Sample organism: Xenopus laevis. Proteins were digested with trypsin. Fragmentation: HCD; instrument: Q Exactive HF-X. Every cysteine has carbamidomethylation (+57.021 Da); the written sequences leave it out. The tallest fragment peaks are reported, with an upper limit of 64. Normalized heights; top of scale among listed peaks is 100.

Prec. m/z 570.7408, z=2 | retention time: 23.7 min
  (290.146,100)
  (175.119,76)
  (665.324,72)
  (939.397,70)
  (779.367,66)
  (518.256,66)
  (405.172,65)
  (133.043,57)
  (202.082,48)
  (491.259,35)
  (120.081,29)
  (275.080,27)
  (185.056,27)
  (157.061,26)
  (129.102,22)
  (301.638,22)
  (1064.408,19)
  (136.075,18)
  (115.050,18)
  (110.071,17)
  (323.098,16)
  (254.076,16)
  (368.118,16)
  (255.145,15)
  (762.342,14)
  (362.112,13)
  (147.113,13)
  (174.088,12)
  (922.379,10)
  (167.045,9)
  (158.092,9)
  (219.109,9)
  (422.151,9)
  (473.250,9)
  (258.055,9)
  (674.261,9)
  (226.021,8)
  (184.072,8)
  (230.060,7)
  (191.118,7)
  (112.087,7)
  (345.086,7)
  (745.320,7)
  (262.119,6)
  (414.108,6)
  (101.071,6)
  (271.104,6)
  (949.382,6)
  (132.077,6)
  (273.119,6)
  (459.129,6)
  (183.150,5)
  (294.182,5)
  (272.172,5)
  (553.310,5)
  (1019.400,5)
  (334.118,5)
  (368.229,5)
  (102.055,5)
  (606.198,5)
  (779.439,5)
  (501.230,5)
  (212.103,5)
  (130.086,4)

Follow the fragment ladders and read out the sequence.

Charge 2+ and m/z 570.7408 put the neutral mass of the precursor at 1139.467 Da.

y-ion series, C-terminus onward, starting at 19.018 (water plus a proton):
y1 175.119: +156.101 = R
y2 290.146: +115.027 = D
y3 405.172: +115.026 = D
y4 518.256: +113.084 = L/I
y5 665.324: +147.068 = F
y6 779.367: +114.043 = N
y7 939.397: +160.030 = C(+57.02)
Step from the final y ion to the whole peptide (MH+): 201.08 = maybe N + S; order not shown

The b-ion series, read from the N-terminus, with a start of 1.007 (one proton):
b2 202.082: +201.075 = maybe N + S; order not shown
b3 362.112: +160.030 = C(+57.02)

Putting the steps together: <201.075>CNFLDDR. This is not a full sequence. Leu and Ile weigh the same, so both are written L.

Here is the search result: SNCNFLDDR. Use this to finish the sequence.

201.075: SN, 201.075 by calculation
Total: 1139.467 Da calculated, 1139.467 Da from the precursor.

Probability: 0.99
Ion assignments: y1 (175.12), y2 (290.15), y3 (405.17), y4 (518.26), y5 (665.32), y6 (779.37), y7 (939.40), b2 (202.08), b3 (362.11), y1-NH3 (158.09), y2-NH3 (273.12), y4-NH3 (501.23), y6-NH3 (762.34), y7-NH3 (922.38), b2-H2O (184.07), b2-NH3 (185.06), b3-NH3 (345.09), b4-NH3 (459.13), b5-NH3 (606.20), a2 (174.09), a3 (334.12), int NF (262.12), int NC (275.08), int CNF (422.15), imm(R-NH3) (112.09), imm(F) (120.08), imm(C(cam)) (133.04)